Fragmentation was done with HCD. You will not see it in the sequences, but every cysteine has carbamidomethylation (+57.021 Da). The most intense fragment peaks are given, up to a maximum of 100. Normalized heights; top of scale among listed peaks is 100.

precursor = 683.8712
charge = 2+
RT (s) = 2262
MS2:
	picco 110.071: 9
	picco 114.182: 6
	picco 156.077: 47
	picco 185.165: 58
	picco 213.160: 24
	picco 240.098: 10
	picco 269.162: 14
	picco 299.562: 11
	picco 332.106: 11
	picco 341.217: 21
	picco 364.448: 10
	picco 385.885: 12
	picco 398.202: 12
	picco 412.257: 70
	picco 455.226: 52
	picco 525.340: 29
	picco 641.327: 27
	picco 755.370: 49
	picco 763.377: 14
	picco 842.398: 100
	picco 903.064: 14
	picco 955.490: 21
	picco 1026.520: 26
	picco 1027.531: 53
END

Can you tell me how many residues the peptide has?
Number of residues: 13.

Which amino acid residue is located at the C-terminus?
Histidine (H).

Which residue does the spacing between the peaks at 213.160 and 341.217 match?
The step is 128.057; glutamine (Q) has residue mass 128.059 and matches it.

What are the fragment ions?
156.077 [y1 +H], 269.162 [y2 +I], 398.202 [y3 +E], 455.226 [y4 +G], 641.327 [y6 +SV], 755.370 [y7 +N], 842.398 [y8 +S], 955.490 [y9 +L], 1026.520 [y10 +A], 213.160 [b2 +IV], 341.217 [b3 +Q], 412.257 [b4 +A], 525.340 [b5 +L], 185.165 [a2], 110.071 [H immonium]

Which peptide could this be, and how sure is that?
IVQALSNSVGEIH [very strong, 99%]

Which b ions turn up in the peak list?
b2, b3, b4 and b5.